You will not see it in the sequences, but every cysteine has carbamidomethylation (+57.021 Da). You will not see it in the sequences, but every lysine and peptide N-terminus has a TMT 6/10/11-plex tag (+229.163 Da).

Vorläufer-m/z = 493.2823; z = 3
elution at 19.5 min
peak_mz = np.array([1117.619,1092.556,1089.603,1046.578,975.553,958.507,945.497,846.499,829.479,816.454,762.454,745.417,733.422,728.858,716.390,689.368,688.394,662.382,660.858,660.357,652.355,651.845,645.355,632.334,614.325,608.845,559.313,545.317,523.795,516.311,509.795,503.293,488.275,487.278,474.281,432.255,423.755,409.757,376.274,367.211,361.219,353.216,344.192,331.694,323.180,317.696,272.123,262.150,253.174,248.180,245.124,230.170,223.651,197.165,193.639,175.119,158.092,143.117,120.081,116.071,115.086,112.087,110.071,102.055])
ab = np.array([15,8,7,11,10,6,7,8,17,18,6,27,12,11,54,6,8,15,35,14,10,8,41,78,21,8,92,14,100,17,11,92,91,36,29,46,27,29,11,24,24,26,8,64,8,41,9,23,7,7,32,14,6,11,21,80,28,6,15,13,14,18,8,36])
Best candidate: RFEALEAAVSR
Match probability: 0.99
Lower-ranked matches: n/a
Calculated monoisotopic mass: 1476.8252 Da
Precursor error: -0.1 ppm
Matched intensity: 78%
Cleavages seen: 10 of 10
From protein: Sad1 and UNC84 domain containing 2 (SUN2, A0A8V0YMK5)
Position in protein: 283-293
Taxon: Gallus gallus
Precursor neutral mass: 1476.825 Da
Order not shown by the fragments: none
Fragment annotation: 175.119 [y1], 262.150 [y2], 361.219 [y3], 432.255 [y4], 503.293 [y5], 632.334 [y6], 745.417 [y7], 816.454 [y8], 945.497 [y9], 1092.556 [y10], 193.639 [b1^2], 662.382 [b3], 331.694 [b3^2], 733.422 [b4], 367.211 [b4^2], 846.499 [b5], 423.755 [b5^2], 975.553 [b6], 488.275 [b6^2], 1046.578 [b7], 523.795 [b7^2], 1117.619 [b8], 559.313 [b8^2], 608.845 [b9^2], 158.092 [y1-NH3], 245.124 [y2-NH3], 344.192 [y3-NH3], 614.325 [y6-H2O], 516.311 [b2-NH3], 645.355 [b3-NH3], 323.180 [b3-NH3^2], 716.390 [b4-NH3], 829.479 [b5-NH3], 487.278 [parent-H2O^3], 272.123 [internal-EAA], 102.055 [imm E], 112.087 [imm R-NH3], 120.081 [imm F], 230.170 [cleaved tag]

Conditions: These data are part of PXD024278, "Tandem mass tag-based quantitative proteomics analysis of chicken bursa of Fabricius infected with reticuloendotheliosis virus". The material is from Gallus gallus. Proteolysis: trypsin. Instrument: Q Exactive Plus, HCD.